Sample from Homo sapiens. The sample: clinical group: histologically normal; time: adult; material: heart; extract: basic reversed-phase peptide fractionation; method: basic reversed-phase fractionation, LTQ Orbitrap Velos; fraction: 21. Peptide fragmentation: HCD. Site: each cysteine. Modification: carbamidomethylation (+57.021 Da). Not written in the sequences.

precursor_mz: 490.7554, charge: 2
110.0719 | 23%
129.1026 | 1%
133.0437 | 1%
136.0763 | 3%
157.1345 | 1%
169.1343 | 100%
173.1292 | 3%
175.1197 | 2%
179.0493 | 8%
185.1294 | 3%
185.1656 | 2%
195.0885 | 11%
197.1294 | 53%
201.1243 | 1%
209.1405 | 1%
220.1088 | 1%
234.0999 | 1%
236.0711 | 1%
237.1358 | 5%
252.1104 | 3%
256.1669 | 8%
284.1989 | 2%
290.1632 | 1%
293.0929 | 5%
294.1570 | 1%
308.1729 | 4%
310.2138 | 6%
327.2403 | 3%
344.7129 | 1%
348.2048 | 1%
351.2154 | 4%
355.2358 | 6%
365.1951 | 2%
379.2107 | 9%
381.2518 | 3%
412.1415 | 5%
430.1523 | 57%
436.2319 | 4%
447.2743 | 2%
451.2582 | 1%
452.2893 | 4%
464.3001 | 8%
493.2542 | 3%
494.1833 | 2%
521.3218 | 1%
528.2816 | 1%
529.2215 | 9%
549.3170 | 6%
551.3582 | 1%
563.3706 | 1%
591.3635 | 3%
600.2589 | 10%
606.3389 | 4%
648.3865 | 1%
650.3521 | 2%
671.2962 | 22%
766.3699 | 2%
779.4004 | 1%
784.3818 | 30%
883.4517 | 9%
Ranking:
1. PVIAAVHGGC: 99%
Modifications: only the fixed ones | Monoisotopic mass: 979.4909 Da | Mass error: +5.4 ppm | Bonds covered: 9 of 9
Ions assigned: 110.07 immonium H, 133.04 immonium C(cam), 157.13 internal IA-CO, 169.13 a2, 179.05 y1, 185.13 internal IA, 195.09 internal HG, 197.13 b2, 209.14 internal VH-CO, 236.07 y2, 237.14 internal VH, 252.11 internal HGG, 256.17 internal IAA, 284.20 internal VIA, 293.09 y3, 294.16 internal VHG, 308.17 internal AVH, 310.21 b3, 344.71 b7²⁺, 355.24 internal VIAA, 365.20 internal AVHG, 379.21 internal AAVH, 381.25 b4, 412.14 y4-H2O, 430.15 y4, 452.29 b5, 529.22 y5, 551.36 b6, 600.26 y6, 671.30 y7, 784.38 y8, 883.45 y9